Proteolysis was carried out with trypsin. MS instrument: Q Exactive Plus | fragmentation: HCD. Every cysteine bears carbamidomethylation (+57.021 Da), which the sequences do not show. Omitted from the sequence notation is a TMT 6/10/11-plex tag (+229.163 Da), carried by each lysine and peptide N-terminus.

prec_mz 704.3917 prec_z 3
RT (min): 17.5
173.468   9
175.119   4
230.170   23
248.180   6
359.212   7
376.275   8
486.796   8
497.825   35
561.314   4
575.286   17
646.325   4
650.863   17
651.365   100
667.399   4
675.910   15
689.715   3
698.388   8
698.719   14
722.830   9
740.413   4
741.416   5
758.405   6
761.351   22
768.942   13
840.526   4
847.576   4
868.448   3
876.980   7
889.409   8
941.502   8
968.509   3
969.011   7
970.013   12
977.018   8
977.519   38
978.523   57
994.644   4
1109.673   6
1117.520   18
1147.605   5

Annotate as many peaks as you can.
{"tag ion": 230.170, "b(1)": 359.212, "y(1)": 376.275, "y(4) 2+": 497.825, "b(3)": 575.286, "b(4)": 646.325, "y(7)-NH3 2+": 667.399, "y(7) 2+": 675.910, "parent-H2O 3+": 698.388, "parent-NH3 3+": 698.719, "b(5)": 761.351, "y(9) 2+": 768.942, "y(3)": 847.576, "b(11) 2+": 868.448, "y(11) 2+": 876.980, "b(6)": 889.409, "y(4)": 994.644, "y(5)": 1109.673, "b(8)": 1117.520}

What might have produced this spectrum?
ETDADQIDFNKK
How sure: 99%

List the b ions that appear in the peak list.
b1, b3, b4, b5, b6, b8 and b11.

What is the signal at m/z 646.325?
m/z 646.325 is identified as b(4), representing the first 4 residues (ETDA), charge 1+.

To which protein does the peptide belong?
Protein phosphatase PP2A regulatory subunit B (CTHT_0010180, G0S0I9, Chaetomium thermophilum), residues 439 to 450.